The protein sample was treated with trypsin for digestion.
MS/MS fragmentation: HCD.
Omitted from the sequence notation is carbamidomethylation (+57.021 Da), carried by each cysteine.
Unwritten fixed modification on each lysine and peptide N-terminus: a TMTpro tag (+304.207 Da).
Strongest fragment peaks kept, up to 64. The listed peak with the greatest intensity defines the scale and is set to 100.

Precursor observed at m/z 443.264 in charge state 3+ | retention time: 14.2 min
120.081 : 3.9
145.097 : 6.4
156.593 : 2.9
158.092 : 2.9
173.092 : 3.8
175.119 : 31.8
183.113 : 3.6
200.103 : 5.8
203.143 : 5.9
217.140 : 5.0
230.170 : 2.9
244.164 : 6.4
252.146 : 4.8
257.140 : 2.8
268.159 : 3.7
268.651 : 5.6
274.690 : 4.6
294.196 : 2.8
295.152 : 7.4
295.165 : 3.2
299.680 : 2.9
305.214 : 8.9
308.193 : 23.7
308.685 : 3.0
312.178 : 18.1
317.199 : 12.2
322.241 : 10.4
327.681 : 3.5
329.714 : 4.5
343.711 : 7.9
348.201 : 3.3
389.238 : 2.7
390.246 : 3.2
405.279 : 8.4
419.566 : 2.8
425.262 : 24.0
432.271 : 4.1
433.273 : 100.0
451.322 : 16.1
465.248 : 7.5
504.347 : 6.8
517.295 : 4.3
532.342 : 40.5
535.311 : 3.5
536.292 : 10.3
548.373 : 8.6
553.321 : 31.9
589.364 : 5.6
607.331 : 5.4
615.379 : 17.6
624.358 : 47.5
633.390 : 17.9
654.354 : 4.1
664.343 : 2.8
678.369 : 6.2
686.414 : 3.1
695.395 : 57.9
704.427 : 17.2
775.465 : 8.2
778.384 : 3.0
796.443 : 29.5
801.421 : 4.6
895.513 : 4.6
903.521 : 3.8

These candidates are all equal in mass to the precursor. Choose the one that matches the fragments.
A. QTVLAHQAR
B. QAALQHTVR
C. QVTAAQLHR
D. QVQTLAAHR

QVTAAQLHR, labeled C.

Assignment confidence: 0.99
Explained peaks:
145.097 TA-CO internal
156.593 y2++
158.092 y1-NH3+
173.092 TA internal
175.119 y1+
200.103 AQ internal
268.651 y4-NH3++
295.152 y2-NH3+
305.214 whole tag
312.178 y2+
348.201 y6++
405.279 a1+
425.262 y3+
433.273 b1+
504.347 a2+
532.342 b2+
535.311 y4-H2O+
536.292 y4-NH3+
553.321 y4+
607.331 y5-NH3+
615.379 b3-H2O+
624.358 y5+
633.390 b3+
678.369 y6-NH3+
686.414 b4-H2O+
695.395 y6+
704.427 b4+
775.465 b5+
796.443 y7+
895.513 y8+
903.521 b6+